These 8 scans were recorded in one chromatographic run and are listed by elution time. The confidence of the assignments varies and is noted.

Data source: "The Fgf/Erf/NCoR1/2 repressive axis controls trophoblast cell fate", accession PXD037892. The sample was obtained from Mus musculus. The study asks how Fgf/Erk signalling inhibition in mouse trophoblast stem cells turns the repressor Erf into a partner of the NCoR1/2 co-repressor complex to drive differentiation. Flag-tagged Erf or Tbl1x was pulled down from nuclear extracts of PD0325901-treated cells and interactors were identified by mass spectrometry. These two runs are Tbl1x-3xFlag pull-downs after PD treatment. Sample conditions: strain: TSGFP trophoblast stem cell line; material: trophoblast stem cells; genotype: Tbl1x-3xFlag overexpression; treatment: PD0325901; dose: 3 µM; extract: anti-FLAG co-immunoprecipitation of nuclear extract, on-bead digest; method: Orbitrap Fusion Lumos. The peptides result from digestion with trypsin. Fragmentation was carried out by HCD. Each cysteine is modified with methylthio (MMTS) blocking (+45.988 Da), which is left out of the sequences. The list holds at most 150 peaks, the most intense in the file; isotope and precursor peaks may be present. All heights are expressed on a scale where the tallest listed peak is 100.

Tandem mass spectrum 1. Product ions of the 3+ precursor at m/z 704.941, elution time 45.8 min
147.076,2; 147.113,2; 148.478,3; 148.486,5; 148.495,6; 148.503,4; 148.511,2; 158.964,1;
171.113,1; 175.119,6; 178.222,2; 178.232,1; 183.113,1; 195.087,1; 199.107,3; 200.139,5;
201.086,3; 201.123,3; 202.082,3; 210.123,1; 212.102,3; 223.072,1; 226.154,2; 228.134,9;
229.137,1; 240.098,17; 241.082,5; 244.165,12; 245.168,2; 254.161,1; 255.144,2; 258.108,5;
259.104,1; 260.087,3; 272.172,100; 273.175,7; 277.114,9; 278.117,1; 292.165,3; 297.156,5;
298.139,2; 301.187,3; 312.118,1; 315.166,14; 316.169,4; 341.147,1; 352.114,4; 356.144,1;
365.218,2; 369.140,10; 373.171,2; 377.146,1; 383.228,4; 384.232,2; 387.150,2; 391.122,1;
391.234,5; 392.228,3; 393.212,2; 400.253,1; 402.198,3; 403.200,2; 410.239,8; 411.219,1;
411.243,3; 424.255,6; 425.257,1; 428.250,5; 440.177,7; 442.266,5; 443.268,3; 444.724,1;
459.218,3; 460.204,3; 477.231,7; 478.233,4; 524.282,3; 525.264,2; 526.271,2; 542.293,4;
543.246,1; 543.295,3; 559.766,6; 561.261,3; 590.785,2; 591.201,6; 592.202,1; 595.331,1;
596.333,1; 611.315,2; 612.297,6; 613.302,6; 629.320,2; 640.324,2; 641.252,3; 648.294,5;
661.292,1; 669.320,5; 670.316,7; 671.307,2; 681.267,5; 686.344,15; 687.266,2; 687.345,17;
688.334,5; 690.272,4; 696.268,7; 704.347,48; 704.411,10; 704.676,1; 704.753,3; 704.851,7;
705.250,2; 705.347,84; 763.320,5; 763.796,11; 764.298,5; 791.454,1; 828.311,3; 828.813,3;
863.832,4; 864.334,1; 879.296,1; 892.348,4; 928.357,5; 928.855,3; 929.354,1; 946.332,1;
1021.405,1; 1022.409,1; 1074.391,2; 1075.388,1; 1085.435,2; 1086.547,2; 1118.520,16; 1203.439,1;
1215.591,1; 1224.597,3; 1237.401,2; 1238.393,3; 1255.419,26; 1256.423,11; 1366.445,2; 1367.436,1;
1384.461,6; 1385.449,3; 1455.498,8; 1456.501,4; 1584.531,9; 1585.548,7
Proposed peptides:
1. EQEAEPEEQEEDSSSDPR with a sodium ion in place of a proton (+21.982 Da) (unlocalised) (prob. 0.90)
Organism: Mus musculus
Ion assignments: 175.12 y1, 240.10 b2-H2O, 241.08 b2-NH3, 254.16 y2-H2O, 255.14 y2-NH3, 258.11 b2, 272.17 y2, 273.18 y2 13C, 298.14 internal-AEP, 369.14 b3-H2O, 387.15 b3, 440.18 b4-H2O, 543.25 y5-H2O, 561.26 y5, 648.29 y6, 763.32 y7, 763.80 y13^2, 764.30 y13^2 13C, 828.31 y14^2, 828.81 y14^2 13C, 863.83 y15^2, 864.33 y15^2 13C, 928.36 y16^2, 928.86 y16^2 13C, 929.35 y16^2 13C2, 946.33 b8-H2O, 1021.41 y9, 1022.41 y9 13C, 1074.39 b9-H2O, 1075.39 b9-H2O 13C, 1203.44 b10-H2O

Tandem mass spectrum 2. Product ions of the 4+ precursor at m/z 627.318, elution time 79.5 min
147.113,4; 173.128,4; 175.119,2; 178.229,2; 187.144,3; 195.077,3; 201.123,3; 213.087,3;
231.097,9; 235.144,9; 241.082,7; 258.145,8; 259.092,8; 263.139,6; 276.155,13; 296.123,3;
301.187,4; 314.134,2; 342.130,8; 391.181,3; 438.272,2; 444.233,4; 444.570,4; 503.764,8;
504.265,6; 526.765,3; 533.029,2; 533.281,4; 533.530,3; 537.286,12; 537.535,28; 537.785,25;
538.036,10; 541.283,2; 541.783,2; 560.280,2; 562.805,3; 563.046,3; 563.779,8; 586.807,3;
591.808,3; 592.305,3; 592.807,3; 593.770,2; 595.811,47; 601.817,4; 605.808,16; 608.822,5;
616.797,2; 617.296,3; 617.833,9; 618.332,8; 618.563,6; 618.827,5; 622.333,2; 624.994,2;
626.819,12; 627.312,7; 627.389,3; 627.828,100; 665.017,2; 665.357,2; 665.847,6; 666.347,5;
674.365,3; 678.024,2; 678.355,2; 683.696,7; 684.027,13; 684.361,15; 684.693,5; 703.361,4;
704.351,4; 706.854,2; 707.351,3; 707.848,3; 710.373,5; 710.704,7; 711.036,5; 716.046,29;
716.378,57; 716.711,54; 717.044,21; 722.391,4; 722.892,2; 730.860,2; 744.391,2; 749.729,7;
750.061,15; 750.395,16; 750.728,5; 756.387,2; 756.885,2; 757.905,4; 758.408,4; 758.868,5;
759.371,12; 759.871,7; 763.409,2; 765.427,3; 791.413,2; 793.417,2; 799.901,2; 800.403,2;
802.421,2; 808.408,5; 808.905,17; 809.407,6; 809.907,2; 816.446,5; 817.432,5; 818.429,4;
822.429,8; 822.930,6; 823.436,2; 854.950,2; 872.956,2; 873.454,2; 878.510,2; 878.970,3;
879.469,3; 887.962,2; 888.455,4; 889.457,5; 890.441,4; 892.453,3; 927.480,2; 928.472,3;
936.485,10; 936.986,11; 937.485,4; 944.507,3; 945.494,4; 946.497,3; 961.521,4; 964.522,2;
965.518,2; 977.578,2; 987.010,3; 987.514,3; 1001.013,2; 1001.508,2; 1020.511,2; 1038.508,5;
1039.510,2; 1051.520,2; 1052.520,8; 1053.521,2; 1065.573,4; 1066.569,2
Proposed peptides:
1. EETPGQRPVVTETHQLAELN[Deamidated]EK (prob. 0.90)
Molecular formula: C106H172N30O40
Matched intensity: 36%
Organism: Mus musculus
Ion assignments: 147.11 y1, 231.10 a2, 241.08 b2-H2O, 258.15 y2-H2O, 259.09 b2, 276.16 y2, 342.13 b3-H2O, 391.18 y3, 537.54 y19^4, 537.79 y19^4 13C, 538.04 y19^4 13C2, 541.78 y9^2, 622.33 y16^3, 665.02 y17^3, 665.36 y17^3 13C, 684.03 y18^3, 684.36 y18^3 13C, 684.69 y18^3 13C2, 704.35 y6, 707.35 y12^2, 707.85 y12^2 13C, 716.38 y19^3, 716.71 y19^3 13C, 717.04 y19^3 13C2, 750.06 y20^3, 750.40 y20^3 13C, 750.73 y20^3 13C2, 800.40 y7-NH3, 817.43 y7, 818.43 y7 13C, 854.95 y15^2, 927.48 y8-H2O, 928.47 y8-NH3, 945.49 y8, 946.50 y8 13C

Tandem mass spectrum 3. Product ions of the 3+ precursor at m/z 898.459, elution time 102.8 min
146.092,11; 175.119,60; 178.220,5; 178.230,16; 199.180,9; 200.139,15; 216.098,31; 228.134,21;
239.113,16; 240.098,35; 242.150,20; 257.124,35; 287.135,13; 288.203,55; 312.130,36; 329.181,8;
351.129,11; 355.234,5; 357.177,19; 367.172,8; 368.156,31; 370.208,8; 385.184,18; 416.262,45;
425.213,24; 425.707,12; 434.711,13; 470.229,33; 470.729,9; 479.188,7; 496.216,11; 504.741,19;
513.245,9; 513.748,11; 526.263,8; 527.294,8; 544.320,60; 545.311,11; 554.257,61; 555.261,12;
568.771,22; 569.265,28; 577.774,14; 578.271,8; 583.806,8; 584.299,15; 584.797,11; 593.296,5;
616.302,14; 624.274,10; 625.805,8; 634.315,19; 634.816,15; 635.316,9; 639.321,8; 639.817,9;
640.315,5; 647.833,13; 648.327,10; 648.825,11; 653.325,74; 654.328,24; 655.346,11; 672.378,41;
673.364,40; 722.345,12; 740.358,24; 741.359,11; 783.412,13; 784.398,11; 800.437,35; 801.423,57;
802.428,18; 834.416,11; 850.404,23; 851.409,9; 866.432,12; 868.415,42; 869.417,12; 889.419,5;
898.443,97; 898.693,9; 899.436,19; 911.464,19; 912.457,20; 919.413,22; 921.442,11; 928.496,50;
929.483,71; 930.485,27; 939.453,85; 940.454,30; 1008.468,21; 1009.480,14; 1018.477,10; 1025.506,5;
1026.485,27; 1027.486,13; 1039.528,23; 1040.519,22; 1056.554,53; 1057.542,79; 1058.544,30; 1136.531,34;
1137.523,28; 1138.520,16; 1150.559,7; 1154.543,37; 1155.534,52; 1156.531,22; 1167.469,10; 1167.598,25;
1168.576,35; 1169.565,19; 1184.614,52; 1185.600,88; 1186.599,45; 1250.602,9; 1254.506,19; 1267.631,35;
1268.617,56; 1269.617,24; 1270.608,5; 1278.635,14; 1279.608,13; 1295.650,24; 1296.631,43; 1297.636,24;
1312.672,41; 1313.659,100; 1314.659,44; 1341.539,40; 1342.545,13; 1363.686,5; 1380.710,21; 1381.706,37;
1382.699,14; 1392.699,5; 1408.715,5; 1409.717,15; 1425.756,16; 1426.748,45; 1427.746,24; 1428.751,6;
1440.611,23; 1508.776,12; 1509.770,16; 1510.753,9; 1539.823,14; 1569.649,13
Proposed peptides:
1. SSHIEVSQASQLLQQQQQQ[Deamidated]QQLR (prob. 0.30)
2. SSHIEVSQASQLLQQQQQ[Deamidated]QQQLR (prob. 0.25)
3. SSHIEVSQASQLLQQ[Deamidated]QQQQQQLR (prob. 0.15)
4. SSHIEVSQASQLLQQQQQQQ[Deamidated]QLR (prob. 0.10)
5. something unlisted (prob. 0.20)
Ion assignments (best match): 175.12 y1, 216.10 internal-SQ, 242.15 internal-QL, 257.12 internal-QQ, 287.14 internal-SQA, 288.20 y2, 312.13 b3, 329.18 internal-SQL, 355.23 internal-QLL, 370.21 internal-LQQ, 385.18 internal-QQQ, 416.26 y3, 425.21 b4, 425.71 b8-H2O^2, 434.71 b8^2, 470.23 b9^2, 470.73 b9^2 13C, 504.74 b10-H2O^2, 513.25 internal-QQQQ, 513.75 b10^2, 526.26 a5, 527.29 y4-NH3, 544.32 y4, 554.26 b5, 555.26 b5 13C, 568.77 b11-H2O^2, 569.27 b11-NH3^2, 577.77 b11^2, 578.27 b11^2 13C, 593.30 y9^2, 625.81 b12-NH3^2, 634.32 b12^2, 634.82 b12^2 13C, 635.32 b12^2 13C2, 648.83 y10-NH3^2, 653.33 b6, 654.33 b6 13C, 673.36 y5, 722.35 b7-H2O, 740.36 b7, 741.36 b7 13C, 784.40 y6-NH3, 801.42 y6, 802.43 y6 13C, 850.40 b8-H2O, 851.41 b8-H2O 13C, 868.42 b8, 869.42 b8 13C, 911.46 a9, 912.46 y7-NH3, 921.44 b9-H2O, 929.48 y7, 930.49 y7 13C, 939.45 b9, 940.45 b9 13C, 1008.47 b10-H2O, 1009.48 b10-H2O 13C, 1026.49 b10, 1027.49 b10 13C, 1057.54 y8, 1058.54 y8 13C, 1136.53 b11-H2O, 1154.54 b11, 1168.58 y9-NH3, 1185.60 y9, 1186.60 y9 13C, 1250.60 b12-NH3, 1267.63 b12, 1296.63 y10-NH3, 1297.64 y10-NH3 13C, 1313.66 y10, 1314.66 y10 13C, 1363.69 b13-NH3, 1380.71 b13, 1409.72 y11-NH3, 1426.75 y11, 1427.75 y11 13C, 1428.75 y11 13C2, 1508.78 b14, 1509.77 b14 13C, 1539.82 y12

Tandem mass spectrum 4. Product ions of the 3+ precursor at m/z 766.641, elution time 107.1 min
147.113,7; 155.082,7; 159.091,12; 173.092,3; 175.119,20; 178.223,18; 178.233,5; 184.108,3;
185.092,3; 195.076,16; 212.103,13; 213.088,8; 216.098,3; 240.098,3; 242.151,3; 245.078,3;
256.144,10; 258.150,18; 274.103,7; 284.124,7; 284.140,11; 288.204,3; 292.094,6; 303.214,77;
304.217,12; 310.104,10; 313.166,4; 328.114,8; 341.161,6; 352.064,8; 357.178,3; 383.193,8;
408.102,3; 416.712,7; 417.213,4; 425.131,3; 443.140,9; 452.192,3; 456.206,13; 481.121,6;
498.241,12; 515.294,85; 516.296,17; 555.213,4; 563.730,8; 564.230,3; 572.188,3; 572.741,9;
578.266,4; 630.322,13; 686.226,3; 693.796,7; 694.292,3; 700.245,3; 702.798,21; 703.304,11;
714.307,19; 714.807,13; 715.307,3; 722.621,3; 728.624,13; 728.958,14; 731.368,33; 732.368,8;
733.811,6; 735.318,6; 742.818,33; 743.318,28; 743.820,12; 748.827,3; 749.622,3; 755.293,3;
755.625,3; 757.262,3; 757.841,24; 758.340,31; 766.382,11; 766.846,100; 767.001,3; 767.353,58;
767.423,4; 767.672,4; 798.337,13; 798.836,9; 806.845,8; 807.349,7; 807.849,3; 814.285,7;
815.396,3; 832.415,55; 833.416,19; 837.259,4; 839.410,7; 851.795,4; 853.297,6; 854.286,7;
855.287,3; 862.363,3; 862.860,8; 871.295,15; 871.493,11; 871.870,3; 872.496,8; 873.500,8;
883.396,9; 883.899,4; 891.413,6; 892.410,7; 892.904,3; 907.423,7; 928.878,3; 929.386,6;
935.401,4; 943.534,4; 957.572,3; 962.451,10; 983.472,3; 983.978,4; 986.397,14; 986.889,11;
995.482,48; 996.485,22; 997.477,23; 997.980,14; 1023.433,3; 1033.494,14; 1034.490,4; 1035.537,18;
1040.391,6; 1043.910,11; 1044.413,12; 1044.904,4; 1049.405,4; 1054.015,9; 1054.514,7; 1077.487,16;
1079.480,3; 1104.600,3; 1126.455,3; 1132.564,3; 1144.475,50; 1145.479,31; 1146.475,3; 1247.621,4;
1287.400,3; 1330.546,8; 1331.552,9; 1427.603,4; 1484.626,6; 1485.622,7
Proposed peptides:
1. NPDN[Deamidated]DEQGPWCYTTDPDKR (prob. 0.95)
Molecular formula: C95H136N26O37S2
Matched intensity: 59%
Organism: Mus musculus
Ion assignments: 155.08 internal-GP, 159.09 imm W, 175.12 y1, 184.11 a2, 185.09 internal-PD-CO, 195.08 b2-NH3, 212.10 b2, 213.09 internal-PD, 245.08 internal-DE, 256.14 internal-PW-CO, 258.15 y4^2, 284.14 internal-PW, 303.21 y2, 304.22 y2 13C, 310.10 b3-NH3, 328.11 internal-PDN[Deamidated], 341.16 internal-GPW, 416.71 y7^2, 417.21 y7^2 13C, 425.13 b4-NH3, 443.14 internal-PDN[Deamidated]D, 456.21 internal-DPDK, 498.24 y8^2, 515.29 y4, 516.30 y4 13C, 563.73 y9-H2O^2, 564.23 y9-H2O^2 13C, 572.74 y9^2, 630.32 y5, 686.23 b6, 700.25 internal-PDN[Deamidated]DEQ, 714.31 y11^2, 714.81 y11^2 13C, 715.31 y11^2 13C2, 728.62 y18^3, 728.96 y18^3 13C, 731.37 y6, 732.37 y6 13C, 733.81 y12-H2O^2, 742.82 y12^2, 743.32 y12^2 13C, 743.82 y12^2 13C2, 798.34 y13-NH3^2, 798.84 y13-NH3^2 13C, 806.85 y13^2, 807.35 y13^2 13C, 807.85 y13^2 13C2, 814.29 b7, 815.40 y7-NH3, 832.42 y7, 833.42 y7 13C, 853.30 b8-H2O, 854.29 b8-NH3, 855.29 b8-NH3 13C, 862.36 y14-H2O^2, 862.86 y14-NH3^2, 928.88 y15^2, 929.39 y15^2 13C, 986.40 y16^2, 995.48 y8, 996.49 y8 13C, 1043.91 y17^2, 1044.41 y17^2 13C, 1126.46 y9-H2O, 1144.48 y9, 1145.48 y9 13C, 1146.48 y9 13C2, 1330.55 y10, 1331.55 y10 13C, 1427.60 y11, 1484.63 y12, 1485.62 y12 13C

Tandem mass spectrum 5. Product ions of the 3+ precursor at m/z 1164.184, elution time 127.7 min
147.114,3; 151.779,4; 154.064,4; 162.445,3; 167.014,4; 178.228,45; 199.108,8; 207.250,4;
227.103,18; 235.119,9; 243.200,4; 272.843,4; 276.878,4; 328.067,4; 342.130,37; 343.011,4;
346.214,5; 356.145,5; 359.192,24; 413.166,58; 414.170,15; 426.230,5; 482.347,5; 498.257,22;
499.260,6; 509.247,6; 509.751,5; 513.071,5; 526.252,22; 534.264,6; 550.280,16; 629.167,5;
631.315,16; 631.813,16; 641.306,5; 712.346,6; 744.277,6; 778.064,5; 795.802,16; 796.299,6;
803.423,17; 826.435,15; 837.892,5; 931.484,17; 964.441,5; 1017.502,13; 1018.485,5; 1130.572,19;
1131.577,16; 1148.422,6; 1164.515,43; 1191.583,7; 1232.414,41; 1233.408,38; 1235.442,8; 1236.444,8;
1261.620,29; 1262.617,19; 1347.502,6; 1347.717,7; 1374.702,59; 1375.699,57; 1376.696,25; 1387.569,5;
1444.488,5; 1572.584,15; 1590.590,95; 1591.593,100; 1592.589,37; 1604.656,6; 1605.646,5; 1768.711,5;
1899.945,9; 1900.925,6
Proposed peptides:
1. MLPHAPGVQMQAIPEDAIPEESGDEDEEDPDK isolated at M+1 (prob. 0.90)
Molecular formula: C146H225N37O58S2
Matched intensity: 65%
Organism: Mus musculus
Ion assignments: 147.11 y1, 199.11 internal-PE-CO, 227.10 internal-PE, 235.12 internal-PH, 342.13 internal-PED, 356.15 internal-PEE, 359.19 y3, 413.17 internal-PEDA, 414.17 internal-PEDA 13C, 526.25 internal-PEDAI, 550.28 b5, 631.32 b12^2, 631.81 b12^2 13C, 641.31 internal-PGVQMQ, 795.80 y14^2, 796.30 y14^2 13C, 803.42 b8, 931.48 b9, 1148.42 y10, 1235.44 y11, 1236.44 y11 13C, 1261.62 b12, 1262.62 b12 13C, 1374.70 b13, 1375.70 b13 13C, 1376.70 b13 13C2, 1572.58 y14-H2O, 1590.59 y14, 1591.59 y14 13C, 1592.59 y14 13C2, 1899.95 b18

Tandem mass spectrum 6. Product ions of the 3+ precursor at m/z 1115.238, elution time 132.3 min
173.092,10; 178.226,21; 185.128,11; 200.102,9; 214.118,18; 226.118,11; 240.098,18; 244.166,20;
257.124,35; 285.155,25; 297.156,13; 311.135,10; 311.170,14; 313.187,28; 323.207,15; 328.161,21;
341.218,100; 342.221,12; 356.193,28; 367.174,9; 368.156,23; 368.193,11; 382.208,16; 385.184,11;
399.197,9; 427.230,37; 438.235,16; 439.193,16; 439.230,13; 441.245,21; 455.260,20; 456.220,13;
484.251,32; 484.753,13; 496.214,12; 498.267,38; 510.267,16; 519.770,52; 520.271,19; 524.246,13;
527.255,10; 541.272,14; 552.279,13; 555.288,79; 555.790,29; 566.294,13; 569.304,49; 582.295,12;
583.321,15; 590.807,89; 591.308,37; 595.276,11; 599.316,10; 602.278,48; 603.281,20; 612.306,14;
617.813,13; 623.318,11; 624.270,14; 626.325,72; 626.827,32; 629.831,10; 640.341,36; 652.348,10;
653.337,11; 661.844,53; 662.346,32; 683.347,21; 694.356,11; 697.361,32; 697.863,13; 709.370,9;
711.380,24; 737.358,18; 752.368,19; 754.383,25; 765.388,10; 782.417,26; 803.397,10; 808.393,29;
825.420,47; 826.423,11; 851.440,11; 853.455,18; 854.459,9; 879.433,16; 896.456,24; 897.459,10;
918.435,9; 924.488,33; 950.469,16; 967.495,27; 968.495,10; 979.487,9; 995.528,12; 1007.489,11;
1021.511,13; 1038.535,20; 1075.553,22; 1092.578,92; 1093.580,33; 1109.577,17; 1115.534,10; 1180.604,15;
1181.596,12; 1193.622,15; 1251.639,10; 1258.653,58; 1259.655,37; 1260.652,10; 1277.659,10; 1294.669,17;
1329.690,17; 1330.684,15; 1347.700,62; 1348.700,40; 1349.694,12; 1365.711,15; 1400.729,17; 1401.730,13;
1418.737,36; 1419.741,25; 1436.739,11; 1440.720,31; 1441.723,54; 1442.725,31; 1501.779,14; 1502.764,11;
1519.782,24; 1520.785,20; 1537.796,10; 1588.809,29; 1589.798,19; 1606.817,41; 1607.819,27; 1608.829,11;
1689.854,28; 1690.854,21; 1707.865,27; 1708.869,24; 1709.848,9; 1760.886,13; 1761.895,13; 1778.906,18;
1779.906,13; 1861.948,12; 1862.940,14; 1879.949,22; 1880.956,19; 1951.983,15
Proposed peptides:
1. LAQQQANAAAAAAAAAATATST[Dehydrated]AATTPAAAAQQNPPK (prob. 0.35)
2. LAQQQANAAAAAAAAAATATSTAAT[Dehydrated]TPAAAAQQNPPK (prob. 0.30)
3. something unlisted (prob. 0.35)
Ion assignments (best match): 173.09 internal-AT, 185.13 b2, 200.10 internal-AQ, 214.12 internal-AAA, 226.12 internal-T[Dehydrated]AA, 244.17 y2, 257.12 internal-QQ, 285.16 internal-AAAA, 311.17 internal-PAAA, 313.19 b3, 323.21 y3-H2O, 328.16 internal-AQQ, 341.22 y3, 342.22 y3 13C, 356.19 y6^2, 382.21 internal-PAAAA, 385.18 internal-QQQ, 399.20 internal-AAQQ, 427.23 y8^2, 438.24 y4-NH3, 441.25 b4, 455.26 y4, 456.22 internal-AQQQ, 498.27 y10^2, 510.27 internal-PAAAAQ, 552.28 b5-NH3, 566.29 y5-NH3, 569.30 b5, 583.32 y5, 623.32 b6-NH3, 640.34 b6, 694.36 y6-NH3, 711.38 y6, 737.36 b7-NH3, 754.38 b7, 765.39 y7-NH3, 782.42 y7, 808.39 b8-NH3, 825.42 b8, 826.42 b8 13C, 853.46 y8, 854.46 y8 13C, 879.43 b9-NH3, 896.46 b9, 897.46 b9 13C, 924.49 y9, 950.47 b10-NH3, 967.50 b10, 968.50 b10 13C, 995.53 y10, 1021.51 b11-NH3, 1038.54 b11, 1075.55 y11-NH3, 1092.58 y11, 1093.58 y11 13C, 1109.58 b12, 1180.60 b13, 1193.62 y12, 1251.64 b14, 1277.66 y13-NH3, 1294.67 y13, 1347.70 y14-H2O, 1348.70 y14-H2O 13C, 1349.69 y14-H2O 13C2, 1365.71 y14, 1418.74 y15-H2O, 1419.74 y15-H2O 13C, 1436.74 y15, 1501.78 y16-H2O, 1519.78 y16, 1520.79 y16 13C, 1588.81 y17-H2O, 1606.82 y17, 1607.82 y17 13C, 1608.83 y17 13C2, 1689.85 y18-H2O, 1690.85 y18-H2O 13C, 1707.87 y18, 1708.87 y18 13C, 1760.89 y19-H2O, 1761.90 y19-H2O 13C, 1778.91 y19, 1779.91 y19 13C, 1861.95 y20-H2O, 1862.94 y20-H2O 13C, 1879.95 y20, 1880.96 y20 13C

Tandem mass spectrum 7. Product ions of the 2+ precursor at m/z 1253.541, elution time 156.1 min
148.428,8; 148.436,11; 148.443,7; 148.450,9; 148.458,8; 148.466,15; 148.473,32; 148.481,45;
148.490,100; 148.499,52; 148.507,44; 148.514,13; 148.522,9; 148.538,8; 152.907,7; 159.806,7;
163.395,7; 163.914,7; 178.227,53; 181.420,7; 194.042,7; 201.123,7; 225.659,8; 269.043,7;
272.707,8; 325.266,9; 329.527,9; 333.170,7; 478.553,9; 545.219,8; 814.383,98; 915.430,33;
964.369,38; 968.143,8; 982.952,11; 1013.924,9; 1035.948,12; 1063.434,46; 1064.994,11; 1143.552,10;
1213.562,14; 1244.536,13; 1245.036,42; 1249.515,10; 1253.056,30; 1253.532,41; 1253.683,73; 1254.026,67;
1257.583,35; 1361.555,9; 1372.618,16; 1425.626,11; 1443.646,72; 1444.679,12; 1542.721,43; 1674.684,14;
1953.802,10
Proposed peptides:
1. LCDFGSASHVADNDITPY[Phospho]LVSR (prob. 0.90)
Molecular formula: C104H161N28O38PS2
Matched intensity: 38%
Ion assignments: 814.38 y6, 915.43 y7, 964.37 b9, 982.95 y18-NH3^2, 1063.43 b10, 1064.99 y19^2, 1143.55 y9, 1244.54 prec-H2O^2, 1245.04 prec-NH3^2, 1249.52 b12, 1257.58 y10, 1372.62 y11, 1425.63 y12-H2O, 1443.65 y12, 1542.72 y13, 1674.68 b16-H2O

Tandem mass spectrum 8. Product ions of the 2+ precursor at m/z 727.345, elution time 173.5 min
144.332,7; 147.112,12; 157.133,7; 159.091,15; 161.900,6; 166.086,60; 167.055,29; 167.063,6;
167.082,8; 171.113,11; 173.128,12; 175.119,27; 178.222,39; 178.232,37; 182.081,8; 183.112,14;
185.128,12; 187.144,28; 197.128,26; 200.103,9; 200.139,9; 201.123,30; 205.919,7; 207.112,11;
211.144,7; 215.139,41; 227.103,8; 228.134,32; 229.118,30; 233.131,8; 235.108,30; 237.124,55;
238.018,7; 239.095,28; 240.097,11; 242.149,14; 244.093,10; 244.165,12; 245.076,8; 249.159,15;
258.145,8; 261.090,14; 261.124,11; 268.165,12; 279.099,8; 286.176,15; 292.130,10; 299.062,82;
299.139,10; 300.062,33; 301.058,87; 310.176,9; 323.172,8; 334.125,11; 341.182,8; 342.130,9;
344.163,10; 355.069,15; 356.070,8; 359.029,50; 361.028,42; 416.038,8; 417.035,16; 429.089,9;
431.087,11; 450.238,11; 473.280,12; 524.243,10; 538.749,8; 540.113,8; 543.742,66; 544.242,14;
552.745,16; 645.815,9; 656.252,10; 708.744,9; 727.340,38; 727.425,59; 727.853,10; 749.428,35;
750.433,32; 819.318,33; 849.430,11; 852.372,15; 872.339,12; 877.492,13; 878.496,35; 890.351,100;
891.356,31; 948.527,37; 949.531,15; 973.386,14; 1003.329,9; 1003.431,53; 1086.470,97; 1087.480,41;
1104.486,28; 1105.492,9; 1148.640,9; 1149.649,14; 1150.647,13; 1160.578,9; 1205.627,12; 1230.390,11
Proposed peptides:
1. YAGPEDDAAITLAF (prob. 0.99)
Molecular formula: C66H96N14O23
Matched intensity: 27%
Organism: Mus musculus
Peptide ends: one end was not made by the enzyme
Ion assignments: 166.09 y1, 207.11 a2, 235.11 b2, 237.12 y2, 268.17 internal-AIT-H2O, 286.18 internal-AIT, 292.13 b3, 342.13 internal-PED, 819.32 b8, 872.34 b9-H2O, 890.35 b9, 891.36 b9 13C, 1003.43 b10, 1086.47 b11-H2O, 1087.48 b11-H2O 13C, 1104.49 b11, 1105.49 b11 13C